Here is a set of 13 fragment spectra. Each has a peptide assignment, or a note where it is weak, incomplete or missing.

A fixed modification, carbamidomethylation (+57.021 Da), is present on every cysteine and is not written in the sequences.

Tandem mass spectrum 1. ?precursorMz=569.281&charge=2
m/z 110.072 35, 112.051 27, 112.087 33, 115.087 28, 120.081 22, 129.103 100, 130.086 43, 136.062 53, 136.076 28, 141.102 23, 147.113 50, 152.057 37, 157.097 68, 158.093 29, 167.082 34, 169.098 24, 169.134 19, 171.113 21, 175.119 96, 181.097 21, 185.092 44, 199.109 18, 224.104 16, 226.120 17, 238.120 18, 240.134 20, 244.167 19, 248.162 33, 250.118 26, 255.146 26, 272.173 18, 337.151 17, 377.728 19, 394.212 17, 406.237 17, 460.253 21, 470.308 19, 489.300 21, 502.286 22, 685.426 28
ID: SPTS[Phospho]PVGALTK
Assignment confidence: very likely
Alternative assignments: S[Phospho]PTSPVGALTK, long shot; SPT[Phospho]SPVGALTK, long shot
The fragments leave the site open.
Backbone bonds with an ion: 5 of 10
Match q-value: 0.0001
Stretches of unproven order: S1-P2, T3-S4, P5-V6, G7-L9
Peak assignments under the best match: {"147.113": "y1 +K", "248.162": "y2 +T", "489.300": "y5 +GAL", "685.426": "y7 +PV", "185.092": "b2 +SP", "129.103": "y1-H2O", "130.086": "y1-NH3", "377.728": "y8-H3PO4²⁺", "167.082": "b2-H2O", "157.097": "a2"}

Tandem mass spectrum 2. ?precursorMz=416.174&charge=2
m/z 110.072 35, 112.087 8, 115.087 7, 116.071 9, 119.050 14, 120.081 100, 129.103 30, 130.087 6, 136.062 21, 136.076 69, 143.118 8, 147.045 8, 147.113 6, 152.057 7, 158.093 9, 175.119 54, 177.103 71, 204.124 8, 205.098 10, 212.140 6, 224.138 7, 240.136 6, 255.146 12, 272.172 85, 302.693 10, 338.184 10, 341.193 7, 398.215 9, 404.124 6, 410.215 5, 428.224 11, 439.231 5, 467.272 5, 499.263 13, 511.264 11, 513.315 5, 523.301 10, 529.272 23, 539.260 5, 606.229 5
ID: GFTSS[Phospho]PR
Assignment confidence: very likely
Alternative assignments: GFTS[Phospho]SPR, long shot
The fragments leave the site open.
Backbone bonds with an ion: 3 of 6
Stretches of unproven order: G1-F2, T3-S5
Peak assignments under the best match: {"175.119": "y1 +R", "272.172": "y2 +P", "205.098": "b2 +GF", "158.093": "y1-NH3", "255.146": "y2-NH3", "341.193": "y3-H3PO4", "428.224": "y4-H3PO4", "529.272": "y5-H3PO4", "177.103": "a2", "112.087": "imm(R-NH3)", "120.081": "imm(F)"}

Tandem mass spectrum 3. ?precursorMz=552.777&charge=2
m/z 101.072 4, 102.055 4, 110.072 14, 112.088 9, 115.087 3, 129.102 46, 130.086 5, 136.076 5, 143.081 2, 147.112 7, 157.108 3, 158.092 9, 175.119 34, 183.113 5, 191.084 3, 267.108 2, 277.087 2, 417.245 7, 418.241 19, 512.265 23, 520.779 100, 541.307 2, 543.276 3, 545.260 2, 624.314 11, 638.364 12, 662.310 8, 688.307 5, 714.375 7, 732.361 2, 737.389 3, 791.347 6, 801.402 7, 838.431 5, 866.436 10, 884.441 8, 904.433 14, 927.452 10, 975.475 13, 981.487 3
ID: RM[Oxidation]SPAEIER
Assignment confidence: near certain
Alternative assignments: none in contention
Backbone bonds with an ion: 3 of 8
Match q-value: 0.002
Stretches of unproven order: R1-S3, P4-E6, I7-E8
Peak assignments: {"175.119": "y1 +R", "417.245": "y3 +IE", "714.375": "y6 +PAE", "688.307": "b6", "157.108": "y1-H2O", "158.092": "y1-NH3", "884.441": "y8-CH4SO", "737.389": "b7-CH4SO", "866.436": "b8-CH4SO", "520.779": "precursor-CH4SO²⁺", "102.055": "imm(E)", "112.088": "imm(R-NH3)"}

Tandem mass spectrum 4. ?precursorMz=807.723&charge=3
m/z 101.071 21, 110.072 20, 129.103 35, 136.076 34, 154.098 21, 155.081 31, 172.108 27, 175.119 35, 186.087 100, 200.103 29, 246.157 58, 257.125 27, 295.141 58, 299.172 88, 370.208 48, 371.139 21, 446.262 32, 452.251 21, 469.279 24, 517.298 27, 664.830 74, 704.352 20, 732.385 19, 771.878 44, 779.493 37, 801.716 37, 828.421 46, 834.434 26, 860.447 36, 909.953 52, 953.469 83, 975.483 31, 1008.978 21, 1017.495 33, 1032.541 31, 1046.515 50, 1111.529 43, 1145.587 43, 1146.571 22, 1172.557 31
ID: QAGMQSYIVDRPGNAELSEEAR
Assignment confidence: near certain
Alternative assignments: none in contention
Backbone bonds with an ion: 12 of 21
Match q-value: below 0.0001
Stretches of unproven order: Q1-A2, V9-D10, P12-E16, L17-E20
Peak assignments: {"175.119": "y1 +R", "246.157": "y2 +A", "704.352": "y6", "1172.557": "y11", "664.830": "y12²⁺ +R", "771.878": "y14²⁺ +VD", "828.421": "y15²⁺ +I", "909.953": "y16²⁺ +Y", "953.469": "y17²⁺ +S", "1017.495": "y18²⁺ +Q", "1111.529": "y20²⁺ +GM", "200.103": "b2 +QA", "257.125": "b3 +G", "1008.978": "y18-NH3²⁺", "371.139": "b4-NH3", "101.071": "a1", "172.108": "a2", "801.716": "precursor-H2O³⁺", "155.081": "int(PG)", "186.087": "int(NA)", "136.076": "imm(Y)"}

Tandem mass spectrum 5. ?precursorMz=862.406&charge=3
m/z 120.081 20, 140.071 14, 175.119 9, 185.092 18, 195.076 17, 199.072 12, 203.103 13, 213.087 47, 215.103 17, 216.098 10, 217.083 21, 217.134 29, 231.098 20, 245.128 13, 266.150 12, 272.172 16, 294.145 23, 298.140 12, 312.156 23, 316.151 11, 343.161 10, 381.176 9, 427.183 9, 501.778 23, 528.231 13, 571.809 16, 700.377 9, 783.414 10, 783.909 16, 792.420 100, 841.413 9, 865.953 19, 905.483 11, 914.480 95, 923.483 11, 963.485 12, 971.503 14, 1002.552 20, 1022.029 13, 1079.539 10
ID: ETVDTNPFPSSAVAS[Phospho]PTTAGRFPR
Assignment confidence: very likely
Alternative assignments: none in contention
Backbone bonds with an ion: 5 of 23
Stretches of unproven order: E1-T2, V3-F8, P9-S15, P16-F22
Peak assignments: {"175.119": "y1 +R", "272.172": "y2 +P", "1002.552": "y9", "501.778": "y9²⁺", "841.413": "y16²⁺", "231.098": "b2 +ET", "571.809": "y11-H3PO4²⁺", "700.377": "y14-H3PO4²⁺", "792.420": "y16-H3PO4²⁺", "865.953": "y17-H3PO4²⁺", "914.480": "y18-H3PO4²⁺", "971.503": "y19-H3PO4²⁺", "1022.029": "y20-H3PO4²⁺", "1079.539": "y21-H3PO4²⁺", "213.087": "b2-H2O", "312.156": "b3-H2O", "427.183": "b4-H2O", "528.231": "b5-H2O", "203.103": "a2", "185.092": "int(PS)", "199.072": "int(DT-H2O)", "215.103": "int(VD)", "216.098": "int(TN)", "217.083": "int(DT)", "217.134": "int(PF-CO)", "245.128": "int(PF)", "298.140": "int(TVD-H2O)", "316.151": "int(TVD)", "343.161": "int(PSSA)", "120.081": "imm(F)"}

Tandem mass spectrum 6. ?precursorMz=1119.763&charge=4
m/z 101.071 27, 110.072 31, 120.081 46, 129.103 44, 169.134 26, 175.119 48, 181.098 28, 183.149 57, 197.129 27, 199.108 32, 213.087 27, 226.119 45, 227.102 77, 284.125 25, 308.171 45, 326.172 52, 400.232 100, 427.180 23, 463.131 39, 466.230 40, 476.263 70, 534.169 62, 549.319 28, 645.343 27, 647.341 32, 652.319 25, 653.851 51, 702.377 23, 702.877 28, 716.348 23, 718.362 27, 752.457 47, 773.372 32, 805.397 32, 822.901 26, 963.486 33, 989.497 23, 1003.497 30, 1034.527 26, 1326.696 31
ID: LGHLQLDADAAS[Phospho]EQNVLPDASLEDTT[Phospho]PSTPQFSHLDQLNK
Assignment confidence: long shot
Alternative assignments: LGHLQLDADAAS[Phospho]EQNVLPDASLEDTTPST[Phospho]PQFSHLDQLNK, long shot; LGHLQLDADAAS[Phospho]EQNVLPDAS[Phospho]LEDTTPSTPQFSHLDQLNK, long shot; LGHLQLDADAAS[Phospho]EQNVLPDASLEDTTPS[Phospho]TPQFSHLDQLNK, long shot
The fragments leave the site open.
Peak assignments under the best match: {"1326.696": "y11", "308.171": "b3 +LGH", "549.319": "b5 +LQ", "963.486": "b9", "1034.527": "b10 +A", "129.103": "y1-H2O", "652.319": "b13-H3PO4²⁺", "716.348": "b14-H3PO4²⁺", "773.372": "b15-H3PO4²⁺", "822.901": "b16-H3PO4²⁺", "284.125": "int(PDA)", "326.172": "int(LPD)", "101.071": "imm(Q)", "110.072": "imm(H)", "120.081": "imm(F)"}

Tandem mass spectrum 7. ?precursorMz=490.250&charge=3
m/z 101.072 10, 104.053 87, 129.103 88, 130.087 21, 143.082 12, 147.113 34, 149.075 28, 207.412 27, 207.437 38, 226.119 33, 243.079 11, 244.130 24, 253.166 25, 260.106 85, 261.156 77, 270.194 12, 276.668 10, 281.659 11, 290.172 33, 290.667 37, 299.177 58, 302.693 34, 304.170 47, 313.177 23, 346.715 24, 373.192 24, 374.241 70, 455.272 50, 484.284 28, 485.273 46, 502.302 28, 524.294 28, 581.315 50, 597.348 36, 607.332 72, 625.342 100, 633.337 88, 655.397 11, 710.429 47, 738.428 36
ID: IRANS[Phospho]TIMQLNK
Assignment confidence: likely
Alternative assignments: IRANST[Phospho]IMQLNK, long shot
The fragments leave the site open.
Peak assignments under the best match: {"147.113": "y1 +K", "261.156": "y2 +N", "374.241": "y3 +L", "502.302": "y4 +Q", "633.337": "y5 +M", "270.194": "b2 +IR", "455.272": "b4 +AN", "129.103": "y1-H2O", "130.087": "y1-NH3", "244.130": "y2-NH3", "485.273": "y4-NH3", "253.166": "b2-NH3", "524.294": "b5-H3PO4", "625.342": "b6-H3PO4", "313.177": "b6-H3PO4²⁺", "738.428": "b7-H3PO4", "260.106": "int(MQ)", "373.192": "int(IMQ)", "101.072": "imm(Q)", "104.053": "imm(M)"}

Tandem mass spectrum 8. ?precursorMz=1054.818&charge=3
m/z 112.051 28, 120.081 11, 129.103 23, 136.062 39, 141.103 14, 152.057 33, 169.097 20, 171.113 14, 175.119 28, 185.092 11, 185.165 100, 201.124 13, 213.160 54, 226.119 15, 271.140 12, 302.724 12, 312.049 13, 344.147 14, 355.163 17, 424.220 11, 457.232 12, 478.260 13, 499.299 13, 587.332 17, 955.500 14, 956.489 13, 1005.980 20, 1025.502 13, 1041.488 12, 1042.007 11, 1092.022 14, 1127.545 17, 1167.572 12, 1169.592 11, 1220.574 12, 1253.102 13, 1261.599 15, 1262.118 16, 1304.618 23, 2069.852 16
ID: IVEDPAGEATAGETAVEGT[Phospho]DVDENGRPQVR
Assignment confidence: toss-up
Alternative assignments: IVEDPAGEATAGET[Phospho]AVEGTDVDENGRPQVR, toss-up
The fragments leave the site open.
Peak assignments under the best match: {"175.119": "y1 +R", "499.299": "y4 +PQV", "955.500": "y8", "478.260": "y8²⁺", "1169.592": "y10 +VD", "213.160": "b2 +IV", "457.232": "b4 +ED", "1005.980": "y19-H3PO4²⁺", "1041.488": "y20-H3PO4²⁺", "1092.022": "y21-H3PO4²⁺", "1127.545": "y22-H3PO4²⁺", "1220.574": "y24-H3PO4²⁺", "1304.618": "y26-H3PO4²⁺", "185.165": "a2", "141.103": "int(PA-CO)", "169.097": "int(PA)", "171.113": "int(AV)", "226.119": "int(PQ)", "344.147": "int(VED)", "355.163": "int(PAGE)"}

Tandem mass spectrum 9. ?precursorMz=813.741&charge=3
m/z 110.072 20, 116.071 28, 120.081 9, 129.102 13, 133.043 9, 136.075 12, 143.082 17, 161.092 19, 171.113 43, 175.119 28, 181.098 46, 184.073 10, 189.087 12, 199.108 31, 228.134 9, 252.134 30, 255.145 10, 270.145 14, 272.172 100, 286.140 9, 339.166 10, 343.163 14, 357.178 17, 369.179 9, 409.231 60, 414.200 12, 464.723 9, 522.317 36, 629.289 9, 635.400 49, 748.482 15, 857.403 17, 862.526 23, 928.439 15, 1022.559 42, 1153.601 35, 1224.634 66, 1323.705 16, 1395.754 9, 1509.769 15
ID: STPTASSAGGIDAVAMCNILLHPR
Assignment confidence: near certain
Alternative assignments: none in contention
Backbone bonds with an ion: 14 of 23
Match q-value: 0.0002
Stretches of unproven order: S1-T2, T4-I11, D12-A13
Peak assignments: {"175.119": "y1 +R", "272.172": "y2 +P", "409.231": "y3 +H", "522.317": "y4 +L", "635.400": "y5 +L", "748.482": "y6 +I", "862.526": "y7 +N", "1022.559": "y8 +C", "1153.601": "y9 +M", "1224.634": "y10 +A", "1323.705": "y11 +V", "1509.769": "y13 +DA", "189.087": "b2 +ST", "286.140": "b3 +P", "255.145": "y2-NH3", "369.179": "b4-H2O", "161.092": "a2", "171.113": "int(GI)", "181.098": "int(TP-H2O)", "199.108": "int(TP)", "228.134": "int(NI)", "252.134": "int(PTA-H2O)", "270.145": "int(PTA)", "343.163": "int(GGID)", "357.178": "int(PTAS)", "110.072": "imm(H)", "133.043": "imm(C(cam))"}

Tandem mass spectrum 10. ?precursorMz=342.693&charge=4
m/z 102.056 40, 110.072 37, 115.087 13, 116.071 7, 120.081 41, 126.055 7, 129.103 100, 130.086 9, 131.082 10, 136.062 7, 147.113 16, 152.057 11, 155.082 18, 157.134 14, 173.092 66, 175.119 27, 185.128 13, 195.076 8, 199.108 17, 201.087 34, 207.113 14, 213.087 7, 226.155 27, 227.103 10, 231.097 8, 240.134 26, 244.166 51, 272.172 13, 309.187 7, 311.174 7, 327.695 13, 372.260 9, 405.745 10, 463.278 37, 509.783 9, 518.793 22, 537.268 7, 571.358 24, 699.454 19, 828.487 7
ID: IAEEPEKAQKPK
Assignment confidence: near certain
Alternative assignments: none in contention
Backbone bonds with an ion: 8 of 11
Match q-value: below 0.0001
Stretches of unproven order: I1-A2, A8-Q9
Peak assignments: {"147.113": "y1 +K", "244.166": "y2 +P", "372.260": "y3 +K", "571.358": "y5 +AQ", "699.454": "y6 +K", "828.487": "y7 +E", "463.278": "y8²⁺ +P", "309.187": "y8³⁺", "185.128": "b2 +IA", "129.103": "y1-H2O", "130.086": "y1-NH3", "226.155": "y2-H2O", "405.745": "y7-H2O²⁺", "518.793": "y9-H2O²⁺", "157.134": "a2", "102.056": "imm(E)"}

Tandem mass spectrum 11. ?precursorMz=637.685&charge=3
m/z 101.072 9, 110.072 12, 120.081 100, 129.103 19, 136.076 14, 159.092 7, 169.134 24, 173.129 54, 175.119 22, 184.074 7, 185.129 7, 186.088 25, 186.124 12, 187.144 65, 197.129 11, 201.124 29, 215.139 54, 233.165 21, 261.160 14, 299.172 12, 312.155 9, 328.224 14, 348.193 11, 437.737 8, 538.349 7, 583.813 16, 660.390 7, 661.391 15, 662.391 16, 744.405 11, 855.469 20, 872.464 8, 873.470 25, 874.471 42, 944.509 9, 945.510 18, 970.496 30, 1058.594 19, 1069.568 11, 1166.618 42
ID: SLFLANVPVDSTELHLR
Assignment confidence: near certain
Alternative assignments: none in contention
Backbone bonds with an ion: 8 of 16
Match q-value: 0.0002
Stretches of unproven order: S1-L2, L4-V7, S11-E13, L14-L16
Peak assignments: {"175.119": "y1 +R", "538.349": "y4 +LHL", "855.469": "y7 +STE", "970.496": "y8 +D", "1069.568": "y9 +V", "1166.618": "y10 +P", "583.813": "y10²⁺", "201.124": "b2 +SL", "348.193": "b3 +F", "173.129": "a2", "169.134": "int(VP-CO)", "185.129": "int(LA)", "186.088": "int(AN)", "197.129": "int(VP)", "233.165": "int(LF-CO)", "261.160": "int(LF)", "299.172": "int(LAN)", "312.155": "int(PVD)", "110.072": "imm(H)", "120.081": "imm(F)"}

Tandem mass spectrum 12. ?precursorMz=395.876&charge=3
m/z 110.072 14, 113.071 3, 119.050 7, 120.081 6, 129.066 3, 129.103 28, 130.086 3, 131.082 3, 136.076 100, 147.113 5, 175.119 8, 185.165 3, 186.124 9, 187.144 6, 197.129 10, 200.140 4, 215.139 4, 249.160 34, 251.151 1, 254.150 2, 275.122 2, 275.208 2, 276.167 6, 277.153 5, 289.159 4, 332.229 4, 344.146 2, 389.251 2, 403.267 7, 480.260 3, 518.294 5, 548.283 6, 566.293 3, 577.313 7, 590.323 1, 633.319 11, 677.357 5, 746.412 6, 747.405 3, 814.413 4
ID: YLYLDDAGKK
Assignment confidence: near certain
Alternative assignments: none in contention
Backbone bonds with an ion: 8 of 9
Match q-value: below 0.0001
Stretches of unproven order: Y1-L2
Peak assignments: {"147.113": "y1 +K", "275.208": "y2 +K", "332.229": "y3 +G", "403.267": "y4 +A", "518.294": "y5 +D", "633.319": "y6 +D", "746.412": "y7 +L", "277.153": "b2 +YL", "129.103": "y1-H2O", "130.086": "y1-NH3", "249.160": "a2", "129.066": "int(AG)", "186.124": "int(GK)", "344.146": "int(LDD)", "136.076": "imm(Y)"}

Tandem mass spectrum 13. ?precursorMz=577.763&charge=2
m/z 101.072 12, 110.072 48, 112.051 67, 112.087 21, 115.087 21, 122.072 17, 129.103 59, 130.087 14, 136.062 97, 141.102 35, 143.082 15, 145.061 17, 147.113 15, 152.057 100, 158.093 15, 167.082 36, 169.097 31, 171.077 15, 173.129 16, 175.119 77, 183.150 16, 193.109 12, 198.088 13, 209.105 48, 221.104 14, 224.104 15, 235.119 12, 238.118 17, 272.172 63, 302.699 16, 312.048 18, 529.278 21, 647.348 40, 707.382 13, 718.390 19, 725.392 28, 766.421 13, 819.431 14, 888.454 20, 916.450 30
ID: APS[Phospho]TAGSLAGSR
Assignment confidence: very likely
Alternative assignments: none in contention
Backbone bonds with an ion: 5 of 11
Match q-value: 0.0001
Stretches of unproven order: A1-P2, G6-S11
Peak assignments: {"175.119": "y1 +R", "647.348": "y7", "718.390": "y8 +A", "819.431": "y9 +T", "169.097": "b2 +AP", "158.093": "y1-NH3", "888.454": "y10-H3PO4", "238.118": "b3-H3PO4", "141.102": "a2", "112.087": "imm(R-NH3)"}

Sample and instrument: Species sampled: Neurospora crassa. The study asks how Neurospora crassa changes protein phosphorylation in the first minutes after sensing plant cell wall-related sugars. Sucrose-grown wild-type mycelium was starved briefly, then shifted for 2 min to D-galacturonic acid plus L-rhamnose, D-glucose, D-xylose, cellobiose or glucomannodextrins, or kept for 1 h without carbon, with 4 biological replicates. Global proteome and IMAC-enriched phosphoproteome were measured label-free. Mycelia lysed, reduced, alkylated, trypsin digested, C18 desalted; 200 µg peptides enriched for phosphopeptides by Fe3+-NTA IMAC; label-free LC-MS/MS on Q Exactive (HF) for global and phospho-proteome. The digest was prepared with trypsin.